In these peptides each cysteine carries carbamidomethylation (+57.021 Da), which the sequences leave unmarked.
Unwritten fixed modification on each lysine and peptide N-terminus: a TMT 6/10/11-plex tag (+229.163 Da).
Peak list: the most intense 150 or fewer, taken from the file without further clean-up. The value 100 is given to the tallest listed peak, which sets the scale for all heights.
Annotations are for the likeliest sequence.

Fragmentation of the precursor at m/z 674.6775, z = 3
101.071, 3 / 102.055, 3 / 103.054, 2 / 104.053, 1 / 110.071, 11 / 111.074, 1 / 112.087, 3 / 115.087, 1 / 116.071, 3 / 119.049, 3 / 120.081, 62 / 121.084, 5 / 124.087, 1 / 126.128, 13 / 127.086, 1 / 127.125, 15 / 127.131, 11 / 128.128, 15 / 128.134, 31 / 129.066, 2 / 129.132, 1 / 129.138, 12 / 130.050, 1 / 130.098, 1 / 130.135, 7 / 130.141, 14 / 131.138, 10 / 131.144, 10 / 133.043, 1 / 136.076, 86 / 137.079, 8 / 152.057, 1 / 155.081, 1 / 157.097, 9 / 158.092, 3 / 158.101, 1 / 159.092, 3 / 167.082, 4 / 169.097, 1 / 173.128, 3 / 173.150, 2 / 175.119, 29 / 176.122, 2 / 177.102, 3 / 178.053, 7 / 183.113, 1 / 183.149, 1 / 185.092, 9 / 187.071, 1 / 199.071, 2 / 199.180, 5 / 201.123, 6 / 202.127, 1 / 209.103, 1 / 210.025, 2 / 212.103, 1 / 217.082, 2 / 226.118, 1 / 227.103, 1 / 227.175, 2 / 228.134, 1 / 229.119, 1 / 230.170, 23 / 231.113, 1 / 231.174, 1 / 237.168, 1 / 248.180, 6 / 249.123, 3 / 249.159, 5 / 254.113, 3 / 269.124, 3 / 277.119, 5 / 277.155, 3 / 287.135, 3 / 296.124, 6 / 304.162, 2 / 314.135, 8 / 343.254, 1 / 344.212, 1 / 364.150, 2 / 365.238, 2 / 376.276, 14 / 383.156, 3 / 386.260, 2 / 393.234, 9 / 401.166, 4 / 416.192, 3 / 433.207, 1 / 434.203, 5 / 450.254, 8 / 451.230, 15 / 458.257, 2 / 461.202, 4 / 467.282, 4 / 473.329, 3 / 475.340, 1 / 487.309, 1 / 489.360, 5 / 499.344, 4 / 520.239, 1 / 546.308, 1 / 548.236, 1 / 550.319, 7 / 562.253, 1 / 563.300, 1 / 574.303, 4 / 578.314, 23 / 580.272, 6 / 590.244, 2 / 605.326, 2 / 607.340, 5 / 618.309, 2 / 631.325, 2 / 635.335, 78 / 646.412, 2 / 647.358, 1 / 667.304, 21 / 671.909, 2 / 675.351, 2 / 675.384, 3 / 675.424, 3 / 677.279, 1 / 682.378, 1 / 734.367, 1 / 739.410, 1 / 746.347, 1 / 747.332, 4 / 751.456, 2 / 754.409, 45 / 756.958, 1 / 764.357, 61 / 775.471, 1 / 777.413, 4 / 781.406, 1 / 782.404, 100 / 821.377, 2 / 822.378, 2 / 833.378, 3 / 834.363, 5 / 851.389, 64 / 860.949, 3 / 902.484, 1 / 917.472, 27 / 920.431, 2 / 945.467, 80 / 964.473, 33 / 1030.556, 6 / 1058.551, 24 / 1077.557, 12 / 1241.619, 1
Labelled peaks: 175.119 is y1, 304.162 is y2, 451.230 is y3, 226.118 is y3++, 580.272 is y4, 667.304 is y5, 764.357 is y6, 851.389 is y7, 964.473 is y8, 1077.557 is y9, 393.234 is b1, 450.254 is b2, 578.314 is b3, 635.335 is b4, 782.404 is b5, 945.467 is b6, 1058.551 is b7, 158.092 is y1-NH3, 287.135 is y2-NH3, 434.203 is y3-NH3, 746.347 is y6-H2O, 747.332 is y6-NH3, 833.378 is y7-H2O, 834.363 is y7-NH3, 618.309 is b4-NH3, 365.238 is a1, 550.319 is a3, 607.340 is a4, 754.409 is a5, 917.472 is a6, 1030.556 is a7, 157.097 is int SP-CO, 167.082 is int SP-H2O, 173.128 is int IS-CO, 183.113 is int IS-H2O, 185.092 is int SP, 199.071 is int SE-H2O, 199.180 is int LI-CO, 201.123 is int IS, 217.082 is int SE, 227.175 is int LI, 249.123 is int EF-CO, 249.159 is int YL-CO, 277.119 is int EF, 277.155 is int YL, 296.124 is int PSE-H2O, 314.135 is int PSE, 364.150 is int SEF, 401.166 is int SPSE, 461.202 is int PSEF, 590.244 is int PSEFE, 101.071 is imm Q, 102.055 is imm E, 112.087 is imm R-NH3, 120.081 is imm F, 136.076 is imm Y, 230.170 is whole tag, 126.128 is reporter, 127.125 is reporter, 127.131 is reporter, 128.128 is reporter, 128.134 is reporter, 129.132 is reporter, 129.138 is reporter, 130.135 is reporter, 130.141 is reporter, 131.138 is reporter, 131.144 is reporter, 121.084 is imm F 13C, 137.079 is imm Y 13C, 158.101 is int SP-CO 13C, 176.122 is y1 13C, 202.127 is int IS 13C, 231.174 is whole tag 13C
Sequence: YGQGFYLISPSEFER
Estimated probability: 0.99
Alternatives: none in contention
Modified residues: only the fixed ones | Calculated mass: 2021.0097 Da | Error: +0.5 ppm | Share of listed intensity explained: 87% | Bonds covered: 14 of 14 | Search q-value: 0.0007 | Organism: Homo sapiens | Observed mass: 2021.011 Da | Order not shown by the fragments: none

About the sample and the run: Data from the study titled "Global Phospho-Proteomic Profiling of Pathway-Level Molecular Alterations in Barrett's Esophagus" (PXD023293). Species of origin: Homo sapiens. Recorded for this sample: material: esophageal biopsy; multiplexed: Barrett's esophagus, paired adjacent normal and non-Barrett's control biopsies. The enzyme used for digestion was trypsin. Measured on Q Exactive HF-X. Peaks come from MaxQuant's processed lists, in which most multiply charged fragments are given as 1+.